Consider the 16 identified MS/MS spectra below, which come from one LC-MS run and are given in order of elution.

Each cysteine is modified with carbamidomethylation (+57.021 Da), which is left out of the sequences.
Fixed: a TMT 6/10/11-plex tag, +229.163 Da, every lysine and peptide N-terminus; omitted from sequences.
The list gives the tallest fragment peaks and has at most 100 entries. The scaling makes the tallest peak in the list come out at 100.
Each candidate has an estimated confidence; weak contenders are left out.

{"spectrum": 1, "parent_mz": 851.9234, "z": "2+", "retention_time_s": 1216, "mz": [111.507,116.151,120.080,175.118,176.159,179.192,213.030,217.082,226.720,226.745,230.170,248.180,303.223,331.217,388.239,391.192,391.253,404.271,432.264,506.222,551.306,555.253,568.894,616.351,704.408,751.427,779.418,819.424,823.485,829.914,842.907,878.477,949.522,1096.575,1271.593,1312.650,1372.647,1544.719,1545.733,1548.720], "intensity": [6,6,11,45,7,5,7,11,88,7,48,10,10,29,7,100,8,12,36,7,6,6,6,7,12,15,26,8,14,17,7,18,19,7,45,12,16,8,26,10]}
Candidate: TTPSYVAFTDSER, probability 99%
Formula: C72[13C]4H116N17[15N]O26
Labelled peaks: 120.080 imm. F, 175.118 y1+, 217.082 TD internal, 230.170 tag ion, 303.223 a1+, 331.217 b1+, 391.192 y3+, 404.271 a2+, 432.264 b2+, 506.222 y4+, 616.351 b4+, 751.427 a5+, 779.418 b5+, 842.907 prec-H2O++, 878.477 b6+, 949.522 b7+, 1096.575 b8+, 1271.593 y11+, 1312.650 b10+, 1372.647 y12+

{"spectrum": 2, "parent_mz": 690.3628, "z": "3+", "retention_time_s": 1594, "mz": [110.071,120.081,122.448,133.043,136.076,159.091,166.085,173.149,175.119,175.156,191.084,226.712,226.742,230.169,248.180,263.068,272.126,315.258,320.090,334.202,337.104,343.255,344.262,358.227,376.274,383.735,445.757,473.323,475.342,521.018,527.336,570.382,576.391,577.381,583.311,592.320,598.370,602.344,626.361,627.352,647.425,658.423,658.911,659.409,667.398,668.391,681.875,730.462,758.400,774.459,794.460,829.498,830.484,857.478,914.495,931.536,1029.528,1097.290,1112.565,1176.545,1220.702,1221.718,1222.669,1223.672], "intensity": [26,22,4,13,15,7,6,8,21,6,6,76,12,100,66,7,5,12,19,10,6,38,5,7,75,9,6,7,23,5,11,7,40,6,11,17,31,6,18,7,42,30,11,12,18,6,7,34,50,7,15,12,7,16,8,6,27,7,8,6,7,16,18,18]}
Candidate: LPSACVGDM(ox)VM(ox)ATVK, probability 99%
Formula: C82[13C]8H155N19[15N]2O27S3
Labelled peaks: 133.043 imm. C(cam), 230.169 tag ion, 272.126 VGD internal, 315.258 a1+, 320.090 GDM(ox) internal, 343.255 b1+, 344.262 b1+ isotope, 376.274 y1+, 475.342 y2+, 527.336 b3+, 570.382 a4+, 576.391 y3+, 598.370 b4+, 647.425 y4+, 730.462 y5-CH4SO+, 758.400 b5+, 794.460 y5+, 857.478 b6+, 914.495 b7+, 1029.528 b8+, 1112.565 b9-CH4SO+, 1176.545 b9+

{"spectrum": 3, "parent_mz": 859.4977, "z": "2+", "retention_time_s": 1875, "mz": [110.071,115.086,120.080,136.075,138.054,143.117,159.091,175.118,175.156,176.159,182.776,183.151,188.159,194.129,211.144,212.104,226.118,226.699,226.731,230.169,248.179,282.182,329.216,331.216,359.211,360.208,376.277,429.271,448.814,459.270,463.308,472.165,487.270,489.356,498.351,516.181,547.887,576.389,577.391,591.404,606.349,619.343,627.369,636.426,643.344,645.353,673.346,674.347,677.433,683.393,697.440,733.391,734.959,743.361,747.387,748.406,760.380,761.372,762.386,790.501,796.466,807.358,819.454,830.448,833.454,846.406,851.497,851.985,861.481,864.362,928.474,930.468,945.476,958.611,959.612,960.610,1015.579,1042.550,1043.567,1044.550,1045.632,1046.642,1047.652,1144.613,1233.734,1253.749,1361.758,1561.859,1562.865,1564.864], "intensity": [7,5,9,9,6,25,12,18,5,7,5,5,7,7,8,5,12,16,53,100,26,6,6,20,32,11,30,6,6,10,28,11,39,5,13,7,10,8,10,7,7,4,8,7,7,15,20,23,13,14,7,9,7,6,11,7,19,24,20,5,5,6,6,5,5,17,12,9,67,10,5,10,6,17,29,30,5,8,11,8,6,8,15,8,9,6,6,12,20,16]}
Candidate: EQWSPALTISK, probability 99%
Formula: C73[13C]8H130N16[15N]2O22
Labelled peaks: 159.091 imm. W, 230.169 tag ion, 282.182 PAL internal, 331.216 a1+, 359.211 b1+, 360.208 b1+ isotope, 376.277 y1+, 459.270 a2+, 463.308 y2+, 487.270 b2+, 576.389 y3+, 645.353 a3+, 673.346 b3+, 677.433 y4+, 743.361 b4-NH3+, 760.380 b4+, 928.474 b6+, 958.611 y7+, 1045.632 y8+, 1046.642 y8+ isotope

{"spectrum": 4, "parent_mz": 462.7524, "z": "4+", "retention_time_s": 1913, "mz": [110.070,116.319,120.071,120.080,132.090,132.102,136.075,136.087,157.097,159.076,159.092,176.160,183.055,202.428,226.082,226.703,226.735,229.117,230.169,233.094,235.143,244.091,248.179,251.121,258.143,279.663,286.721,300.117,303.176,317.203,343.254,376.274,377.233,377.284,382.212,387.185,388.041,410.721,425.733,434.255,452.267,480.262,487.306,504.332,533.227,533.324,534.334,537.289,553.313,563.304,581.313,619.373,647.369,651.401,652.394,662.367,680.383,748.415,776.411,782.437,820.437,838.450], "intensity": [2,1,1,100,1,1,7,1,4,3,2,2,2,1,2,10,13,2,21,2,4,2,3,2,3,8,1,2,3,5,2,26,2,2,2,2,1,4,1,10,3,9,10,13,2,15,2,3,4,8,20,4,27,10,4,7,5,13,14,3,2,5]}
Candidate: SYTVTGVEMFQK, probability 99%
Formula: C78[13C]8H136N16[15N]2O24S
Labelled peaks: 120.080 imm. F, 136.075 imm. Y, 157.097 GV internal, 159.076 TG internal, 229.117 VE internal, 230.169 tag ion, 258.143 VTG internal, 317.203 b1+, 376.274 y1+, 377.284 y1+ isotope, 387.185 TGVE internal, 452.267 a2+, 480.262 b2+, 487.306 y2-NH3+, 504.332 y2+, 553.313 a3+, 563.304 b3-H2O+, 581.313 b3+, 651.401 y3+, 652.394 a4+, 662.367 b4-H2O+, 680.383 b4+, 782.437 y4+, 820.437 b6-H2O+, 838.450 b6+

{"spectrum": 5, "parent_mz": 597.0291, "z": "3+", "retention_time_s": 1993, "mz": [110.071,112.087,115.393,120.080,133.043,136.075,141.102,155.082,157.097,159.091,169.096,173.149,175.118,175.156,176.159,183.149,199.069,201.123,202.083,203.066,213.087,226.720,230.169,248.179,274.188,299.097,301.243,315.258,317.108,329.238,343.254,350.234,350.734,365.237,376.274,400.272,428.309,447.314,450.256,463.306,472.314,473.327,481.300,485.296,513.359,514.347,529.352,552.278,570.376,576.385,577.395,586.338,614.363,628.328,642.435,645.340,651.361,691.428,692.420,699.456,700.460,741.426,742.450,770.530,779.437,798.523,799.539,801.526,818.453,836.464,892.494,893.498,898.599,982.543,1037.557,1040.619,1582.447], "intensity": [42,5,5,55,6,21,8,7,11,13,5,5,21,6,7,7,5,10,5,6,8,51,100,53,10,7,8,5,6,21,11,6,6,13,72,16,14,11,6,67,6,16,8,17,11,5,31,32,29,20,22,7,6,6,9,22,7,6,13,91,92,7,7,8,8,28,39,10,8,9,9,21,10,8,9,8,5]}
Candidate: VVTIGVVGGSDLSK, probability 99%
Formula: C74[13C]8H143N17[15N]2O24
Labelled peaks: 202.083 GGS internal, 230.169 tag ion, 301.243 a1+, 317.108 GGSD internal, 329.238 b1+, 376.274 y1+, 428.309 b2+, 463.306 y2+, 529.352 b3+, 576.385 y3+, 642.435 b4+, 691.428 y4+, 699.456 b5+, 770.530 a6+, 798.523 b6+, 818.453 y6-NH3+, 892.494 y7+

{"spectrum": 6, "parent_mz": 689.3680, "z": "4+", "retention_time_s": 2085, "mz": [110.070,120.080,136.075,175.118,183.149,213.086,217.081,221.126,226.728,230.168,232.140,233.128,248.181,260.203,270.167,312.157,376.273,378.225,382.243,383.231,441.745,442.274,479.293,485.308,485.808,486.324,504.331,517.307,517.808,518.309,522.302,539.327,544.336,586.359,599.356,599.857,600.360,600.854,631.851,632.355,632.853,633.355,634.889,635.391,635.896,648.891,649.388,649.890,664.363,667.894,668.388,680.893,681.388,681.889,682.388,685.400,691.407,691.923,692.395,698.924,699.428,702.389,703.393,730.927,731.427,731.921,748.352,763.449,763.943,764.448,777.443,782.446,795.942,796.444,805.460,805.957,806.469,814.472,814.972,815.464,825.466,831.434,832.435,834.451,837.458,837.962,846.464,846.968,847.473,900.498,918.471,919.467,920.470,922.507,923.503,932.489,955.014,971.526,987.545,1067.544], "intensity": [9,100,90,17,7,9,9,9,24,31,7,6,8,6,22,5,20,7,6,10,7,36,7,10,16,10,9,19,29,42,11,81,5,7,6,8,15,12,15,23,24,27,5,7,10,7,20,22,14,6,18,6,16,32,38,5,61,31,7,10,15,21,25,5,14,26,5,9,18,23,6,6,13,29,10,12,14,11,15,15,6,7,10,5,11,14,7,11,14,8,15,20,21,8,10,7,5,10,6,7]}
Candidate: M(ox)TPTKPMVVETFSEYPPLGR, probability 85% or something else, probability 15%
Formula: C119[13C]8H202N26[15N]2O35S2
Labelled peaks: 120.080 imm. F, 136.075 imm. Y, 175.118 y1+, 230.168 tag ion, 232.140 y2+, 270.167 y5++, 442.274 y4+, 517.307 b5++, 522.302 y5-NH3+, 539.327 y5+, 586.359 KPM internal, 680.893 b8++, 702.389 y6+, 831.434 y7+, 918.471 y8+

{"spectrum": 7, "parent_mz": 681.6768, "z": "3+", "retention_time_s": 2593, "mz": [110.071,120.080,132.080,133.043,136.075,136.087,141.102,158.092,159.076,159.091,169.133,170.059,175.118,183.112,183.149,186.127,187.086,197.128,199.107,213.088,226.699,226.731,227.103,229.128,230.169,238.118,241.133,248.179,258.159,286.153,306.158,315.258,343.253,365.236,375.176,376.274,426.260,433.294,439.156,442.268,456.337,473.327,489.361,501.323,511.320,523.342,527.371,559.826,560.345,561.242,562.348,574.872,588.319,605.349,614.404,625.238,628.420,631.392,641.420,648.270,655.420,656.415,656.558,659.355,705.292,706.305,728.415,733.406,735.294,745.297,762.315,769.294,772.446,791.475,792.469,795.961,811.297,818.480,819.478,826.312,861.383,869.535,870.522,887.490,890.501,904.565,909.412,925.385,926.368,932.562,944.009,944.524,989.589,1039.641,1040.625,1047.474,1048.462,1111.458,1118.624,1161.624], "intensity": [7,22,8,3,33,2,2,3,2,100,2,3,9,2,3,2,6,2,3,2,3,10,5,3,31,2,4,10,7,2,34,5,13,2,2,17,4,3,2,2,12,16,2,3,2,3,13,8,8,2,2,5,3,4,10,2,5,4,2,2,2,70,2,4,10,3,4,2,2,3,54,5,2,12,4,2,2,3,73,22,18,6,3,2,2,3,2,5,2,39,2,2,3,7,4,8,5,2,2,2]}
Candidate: IIAEYIWVGGSGM(ox)DMR, probability 98%
Formula: C88[13C]4H144N21[15N]O26S2
Labelled peaks: 136.075 imm. Y, 158.092 y1-NH3+, 159.091 imm. W, 175.118 y1+, 230.169 tag ion, 258.159 WV-CO internal, 286.153 WV internal, 306.158 y2+, 315.258 a1+, 343.253 b1+, 456.337 b2+, 527.371 b3+, 561.242 y5-CH4SO+, 625.238 y5+, 628.420 a4+, 648.270 y6-CH4SO+, 656.415 b4+, 705.292 y7-CH4SO+, 706.305 y7-CH4SO+ isotope, 762.315 y8-CH4SO+, 769.294 y7+, 791.475 a5+, 792.469 a5+ isotope, 819.478 b5+, 826.312 y8+, 861.383 y9-CH4SO+, 904.565 a6+, 925.385 y9+, 932.562 b6+, 1047.474 y10-CH4SO+, 1048.462 y10-CH4SO+ isotope, 1111.458 y10+
Probable co-eluting peptide: ALSLPTGLGIVCASPK [z=3] - 376.274 y1+, 473.327 y2+, 501.323 b3+, 614.404 b4+, 631.392 y4+, 869.535 b7+, 890.501 y6+, 1039.641 b9+

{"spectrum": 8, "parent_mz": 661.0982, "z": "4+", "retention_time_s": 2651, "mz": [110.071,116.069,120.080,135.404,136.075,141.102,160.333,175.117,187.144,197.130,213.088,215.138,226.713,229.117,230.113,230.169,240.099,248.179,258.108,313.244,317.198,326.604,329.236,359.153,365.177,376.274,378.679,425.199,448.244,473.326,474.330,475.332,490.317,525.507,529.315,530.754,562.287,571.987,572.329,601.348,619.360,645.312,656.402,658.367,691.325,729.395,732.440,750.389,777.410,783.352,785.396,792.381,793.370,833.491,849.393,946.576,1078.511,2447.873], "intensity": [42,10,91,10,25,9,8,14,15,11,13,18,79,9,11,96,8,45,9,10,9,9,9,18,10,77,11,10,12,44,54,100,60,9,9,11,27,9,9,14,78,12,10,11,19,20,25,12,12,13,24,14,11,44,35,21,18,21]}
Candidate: M(ox)ANETGLDFTEQIITLENK, probability 99%
Formula: C109[13C]8H191N25[15N]2O39S
Labelled peaks: 120.080 imm. F, 230.169 tag ion, 359.153 TEQ internal, 376.274 y1+, 448.244 b2+, 490.317 y2+, 562.287 b3+, 601.348 y3-H2O+, 619.360 y3+, 691.325 b4+, 732.440 y4+, 785.396 b6-CH4SO+, 792.381 b5+, 833.491 y5+, 849.393 b6+, 946.576 y6+

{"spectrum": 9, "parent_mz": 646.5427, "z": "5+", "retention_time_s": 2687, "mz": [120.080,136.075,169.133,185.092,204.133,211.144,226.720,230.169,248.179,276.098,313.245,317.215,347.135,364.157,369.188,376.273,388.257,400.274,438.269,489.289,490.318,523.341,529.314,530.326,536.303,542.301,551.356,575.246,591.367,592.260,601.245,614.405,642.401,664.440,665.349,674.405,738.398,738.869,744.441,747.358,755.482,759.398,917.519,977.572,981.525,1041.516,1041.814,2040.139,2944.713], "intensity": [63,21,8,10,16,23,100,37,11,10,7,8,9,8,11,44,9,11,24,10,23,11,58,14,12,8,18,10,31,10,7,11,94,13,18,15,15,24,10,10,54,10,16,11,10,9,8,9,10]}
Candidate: GLELIPSENFTSVSVM(ox)QAVGSVM(ox)TNK, probability 90%
Formula: C134[13C]8H236N32[15N]2O46S2
Labelled peaks: 120.080 imm. F, 185.092 PS internal, 211.144 IP internal, 230.169 tag ion, 276.098 M(ox)Q internal, 347.135 M(ox)QA internal, 376.273 y1+, 400.274 b2+, 490.318 y2+, 529.314 b3+, 530.326 b3+ isotope, 575.246 PSENF internal, 591.367 y3+, 614.405 a4+, 642.401 b4+, 674.405 y4-CH4SO+, 738.398 y4+, 755.482 b5+, 917.519 y7-CH4SO+, 981.525 y7+

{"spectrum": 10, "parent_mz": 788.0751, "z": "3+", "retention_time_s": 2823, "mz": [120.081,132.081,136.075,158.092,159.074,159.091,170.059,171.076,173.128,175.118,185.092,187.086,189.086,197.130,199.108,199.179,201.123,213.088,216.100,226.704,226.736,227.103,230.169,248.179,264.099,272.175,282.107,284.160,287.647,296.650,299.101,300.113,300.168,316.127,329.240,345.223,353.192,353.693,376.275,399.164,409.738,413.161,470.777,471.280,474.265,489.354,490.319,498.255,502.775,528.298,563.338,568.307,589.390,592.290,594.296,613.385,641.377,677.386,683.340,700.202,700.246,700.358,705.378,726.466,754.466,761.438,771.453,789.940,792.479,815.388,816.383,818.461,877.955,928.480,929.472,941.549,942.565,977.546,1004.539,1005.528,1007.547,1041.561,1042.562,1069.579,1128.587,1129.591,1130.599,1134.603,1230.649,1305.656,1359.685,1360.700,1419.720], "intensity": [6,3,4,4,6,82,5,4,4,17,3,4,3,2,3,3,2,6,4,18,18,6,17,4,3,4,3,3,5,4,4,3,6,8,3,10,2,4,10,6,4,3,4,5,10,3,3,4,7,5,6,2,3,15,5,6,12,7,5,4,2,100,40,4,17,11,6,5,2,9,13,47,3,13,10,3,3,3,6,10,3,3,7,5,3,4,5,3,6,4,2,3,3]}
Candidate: GM(ox)TGLLWETSLLDPEEGIR, probability 99%
Formula: C101[13C]4H169N24[15N]O34S
Labelled peaks: 158.092 y1-NH3+, 159.074 TG internal, 159.091 imm. W, 171.076 TS-H2O internal, 173.128 SL-CO internal, 175.118 y1+, 185.092 DP-CO internal, 189.086 TS internal, 199.108 PE-CO internal, 201.123 SL internal, 213.088 DP internal, 227.103 PE internal, 230.169 tag ion, 272.175 LW-CO internal, 300.168 LW internal, 316.127 WE internal, 345.223 y3+, 413.161 PEEG internal, 471.280 b3-CH4SO+, 474.265 y4+, 528.298 b4-CH4SO+, 592.290 b4+, 641.377 b5-CH4SO+, 677.386 a5+, 683.340 y6-NH3+, 700.358 y6+, 705.378 b5+, 754.466 b6-CH4SO+, 815.388 y7+, 818.461 b6+, 1004.539 b7+, 1041.561 y9+, 1069.579 b8-CH4SO+, 1128.587 y10+

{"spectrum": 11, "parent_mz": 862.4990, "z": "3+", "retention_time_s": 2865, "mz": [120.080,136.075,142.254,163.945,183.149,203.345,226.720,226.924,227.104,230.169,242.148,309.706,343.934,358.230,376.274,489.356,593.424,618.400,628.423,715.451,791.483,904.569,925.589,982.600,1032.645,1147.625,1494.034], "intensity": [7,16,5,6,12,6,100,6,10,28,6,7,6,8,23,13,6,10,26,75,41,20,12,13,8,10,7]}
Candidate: LATLYLQDNQLTGPIPEIK, probability 99%
Formula: C113[13C]8H199N25[15N]2O34
Labelled peaks: 136.075 imm. Y, 227.104 PE internal, 230.169 tag ion, 242.148 LQ internal, 309.706 y3++, 358.230 y4++, 376.274 y1+, 489.356 y2+, 618.400 y3+, 628.423 b4+, 715.451 y4+, 791.483 b5+, 904.569 b6+, 925.589 y6+, 982.600 y7+

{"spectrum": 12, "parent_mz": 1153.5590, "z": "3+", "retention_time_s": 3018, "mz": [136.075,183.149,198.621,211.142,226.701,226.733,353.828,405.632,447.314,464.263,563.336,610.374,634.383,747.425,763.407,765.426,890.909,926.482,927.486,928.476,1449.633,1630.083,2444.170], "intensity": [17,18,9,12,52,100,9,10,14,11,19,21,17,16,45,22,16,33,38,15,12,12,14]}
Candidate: SFVAEYPIVSIEDPFDQDDWEHYAK, probability 90%
Formula: C155[13C]8H230N32[15N]2O49
Labelled peaks: 136.075 imm. Y, 447.314 y2+, 464.263 b2+, 563.336 b3+, 610.374 y3+, 634.383 b4+, 747.425 y4+, 763.407 b5+, 926.482 b6+, 927.486 b6+ isotope, 928.476 b6+ 2nd isotope

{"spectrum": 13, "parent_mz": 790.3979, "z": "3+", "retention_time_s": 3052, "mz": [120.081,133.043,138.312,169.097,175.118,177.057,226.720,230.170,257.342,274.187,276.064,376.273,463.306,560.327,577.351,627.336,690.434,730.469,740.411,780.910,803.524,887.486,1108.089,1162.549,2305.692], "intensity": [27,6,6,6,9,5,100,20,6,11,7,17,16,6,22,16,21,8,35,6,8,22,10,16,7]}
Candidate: FSYIFCDMDGTLLNSK, probability 99%
Formula: C101[13C]8H167N21[15N]2O31S2
Labelled peaks: 120.081 imm. F, 133.043 imm. C(cam), 230.170 tag ion, 276.064 CD internal, 376.273 y1+, 463.306 y2+, 560.327 y3-NH3+, 577.351 y3+, 627.336 b3+, 690.434 y4+, 740.411 b4+, 803.524 y5+, 887.486 b5+, 1162.549 b7+

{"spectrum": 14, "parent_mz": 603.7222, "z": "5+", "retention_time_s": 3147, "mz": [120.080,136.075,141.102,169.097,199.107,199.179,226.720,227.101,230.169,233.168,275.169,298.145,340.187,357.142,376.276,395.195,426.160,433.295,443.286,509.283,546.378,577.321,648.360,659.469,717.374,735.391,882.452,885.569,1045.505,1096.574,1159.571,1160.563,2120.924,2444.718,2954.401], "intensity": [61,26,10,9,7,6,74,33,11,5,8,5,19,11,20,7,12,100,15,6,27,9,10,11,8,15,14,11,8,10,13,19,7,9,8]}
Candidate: M(ox)SIASFYNPGSDSVIFPAPELIGK, probability 90%
Formula: C133[13C]8H218N28[15N]2O40S; Organism: Arabidopsis thaliana
Labelled peaks: 120.080 imm. F, 136.075 imm. Y, 141.102 PA-CO internal, 169.097 PA internal, 199.107 PE-CO internal, 227.101 PE internal, 230.169 tag ion, 298.145 APE internal, 340.187 PEL internal, 357.142 PGSD internal, 376.276 y1+, 395.195 PAPE internal, 433.295 y2+, 443.286 y6++, 546.378 y3+, 577.321 b3+, 648.360 b4+, 659.469 y4+, 717.374 b5-H2O+, 735.391 b5+, 882.452 b6+, 885.569 y6+, 1045.505 b7+, 1159.571 b8+

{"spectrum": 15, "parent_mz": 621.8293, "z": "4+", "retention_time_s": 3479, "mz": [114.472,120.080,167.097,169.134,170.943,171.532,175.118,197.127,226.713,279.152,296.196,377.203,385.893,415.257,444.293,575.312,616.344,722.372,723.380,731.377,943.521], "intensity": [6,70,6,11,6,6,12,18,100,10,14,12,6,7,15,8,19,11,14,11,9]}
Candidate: M(ox)PTFFETFPVVLVDGDGIVR, probability 90%
Formula: C113[13C]4H179N24[15N]O32S; Organism: Arabidopsis thaliana
Labelled peaks: 120.080 imm. F, 169.134 PV-CO internal, 175.118 y1+, 197.127 PV internal, 296.196 PVV internal, 377.203 b1+, 444.293 y4+, 575.312 b3+, 616.344 y6+, 722.372 b4+, 731.377 y7+, 943.521 y9+

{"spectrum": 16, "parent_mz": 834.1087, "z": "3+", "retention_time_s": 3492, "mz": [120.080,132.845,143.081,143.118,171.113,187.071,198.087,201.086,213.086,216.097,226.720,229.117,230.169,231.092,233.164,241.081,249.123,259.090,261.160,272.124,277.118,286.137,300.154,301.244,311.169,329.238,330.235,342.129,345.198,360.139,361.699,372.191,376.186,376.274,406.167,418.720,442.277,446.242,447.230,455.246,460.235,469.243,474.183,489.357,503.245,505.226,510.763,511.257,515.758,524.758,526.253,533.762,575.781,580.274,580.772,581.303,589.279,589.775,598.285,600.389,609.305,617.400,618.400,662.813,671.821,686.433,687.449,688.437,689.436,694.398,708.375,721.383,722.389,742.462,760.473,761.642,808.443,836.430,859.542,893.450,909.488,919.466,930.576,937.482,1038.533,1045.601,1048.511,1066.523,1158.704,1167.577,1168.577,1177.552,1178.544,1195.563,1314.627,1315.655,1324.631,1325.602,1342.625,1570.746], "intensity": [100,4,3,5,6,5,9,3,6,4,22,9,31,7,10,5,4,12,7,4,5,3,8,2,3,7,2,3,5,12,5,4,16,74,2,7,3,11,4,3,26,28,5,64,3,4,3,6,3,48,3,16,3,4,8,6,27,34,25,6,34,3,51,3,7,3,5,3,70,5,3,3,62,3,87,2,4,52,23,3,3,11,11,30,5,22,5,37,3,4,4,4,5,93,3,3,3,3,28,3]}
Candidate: DTYLNTEEFIDAVAAELK, probability 99%
Formula: C107[13C]8H180N22[15N]2O37
Labelled peaks: 120.080 imm. F, 143.081 AA internal, 143.118 AV-CO internal, 171.113 AV internal, 187.071 DA internal, 198.087 NT-H2O internal, 201.086 AE internal, 213.086 TE-H2O internal, 216.097 NT internal, 229.117 ID internal, 230.169 tag ion, 231.092 TE internal, 233.164 FI-CO internal, 241.081 EE-H2O internal, 249.123 EF-CO internal, 259.090 EE internal, 261.160 FI internal, 272.124 AAE internal, 277.118 EF internal, 286.137 DAV internal, 300.154 IDA internal, 342.129 TEE-H2O internal, 345.198 b1+, 360.139 TEE internal, 376.186 FID internal, 376.274 y1+, 446.242 b2+, 474.183 NTEE internal, 489.357 y2+, 505.226 EFID internal, 600.389 y3-H2O+, 609.305 b3+, 618.400 y3+, 689.436 y4+, 694.398 a4+, 722.389 b4+, 742.462 y5-H2O+, 760.473 y5+, 808.443 a5+, 836.430 b5+, 859.542 y6+, 909.488 a6+, 919.466 b6-H2O+, 930.576 y7+, 937.482 b6+, 1038.533 a7+, 1045.601 y8+, 1048.511 b7-H2O+, 1066.523 b7+, 1167.577 a8+, 1168.577 a8+ isotope, 1177.552 b8-H2O+, 1178.544 b8-NH3+, 1195.563 b8+, 1314.627 a9+, 1324.631 b9-H2O+, 1325.602 b9-NH3+, 1342.625 b9+, 1570.746 b11+

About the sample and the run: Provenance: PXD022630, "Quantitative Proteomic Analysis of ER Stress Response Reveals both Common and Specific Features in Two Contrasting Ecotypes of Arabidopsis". Sample from Arabidopsis thaliana. The study compares the proteome response to endoplasmic reticulum stress, induced by tunicamycin, in seedlings of two Arabidopsis ecotypes (Col and Ler) differing in stress sensitivity, with a bzip28 bzip60 double mutant in the Col background as a further control. Untreated and treated seedlings were analysed in three biological replicates using TMT isobaric labelling, so each run holds a mix of conditions. The peptides result from digestion with trypsin. Note that the data were acquired on Q Exactive with HCD fragmentation.